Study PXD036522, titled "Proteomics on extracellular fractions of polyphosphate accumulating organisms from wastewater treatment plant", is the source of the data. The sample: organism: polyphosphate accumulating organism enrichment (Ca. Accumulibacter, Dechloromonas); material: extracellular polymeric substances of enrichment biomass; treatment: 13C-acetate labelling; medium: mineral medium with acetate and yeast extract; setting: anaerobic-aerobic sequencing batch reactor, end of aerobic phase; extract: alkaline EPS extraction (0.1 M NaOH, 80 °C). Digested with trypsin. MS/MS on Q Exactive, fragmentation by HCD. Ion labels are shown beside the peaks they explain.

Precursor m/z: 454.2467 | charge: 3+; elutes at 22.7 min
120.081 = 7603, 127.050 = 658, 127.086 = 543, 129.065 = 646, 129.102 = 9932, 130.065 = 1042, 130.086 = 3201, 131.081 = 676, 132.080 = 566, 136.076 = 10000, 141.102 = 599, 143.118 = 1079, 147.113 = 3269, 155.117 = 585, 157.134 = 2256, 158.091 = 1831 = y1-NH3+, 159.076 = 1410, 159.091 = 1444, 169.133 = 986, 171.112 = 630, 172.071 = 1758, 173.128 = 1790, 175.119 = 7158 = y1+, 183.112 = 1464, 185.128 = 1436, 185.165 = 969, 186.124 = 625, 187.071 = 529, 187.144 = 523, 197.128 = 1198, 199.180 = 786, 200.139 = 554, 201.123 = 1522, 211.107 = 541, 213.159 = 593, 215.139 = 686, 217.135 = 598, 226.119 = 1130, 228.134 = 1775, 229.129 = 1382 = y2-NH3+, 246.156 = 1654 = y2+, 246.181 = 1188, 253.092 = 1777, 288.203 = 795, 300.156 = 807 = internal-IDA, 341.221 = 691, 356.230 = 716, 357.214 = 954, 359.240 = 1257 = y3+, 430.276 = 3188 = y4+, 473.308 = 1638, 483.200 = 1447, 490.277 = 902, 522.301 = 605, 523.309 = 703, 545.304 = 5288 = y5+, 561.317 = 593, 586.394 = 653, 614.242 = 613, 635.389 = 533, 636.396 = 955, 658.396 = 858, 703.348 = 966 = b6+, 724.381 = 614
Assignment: MNKSELIDAIAR [99%]
Error: +0.2 ppm
Neutral mass: 1359.718 Da
Order not shown by the fragments: M1-L6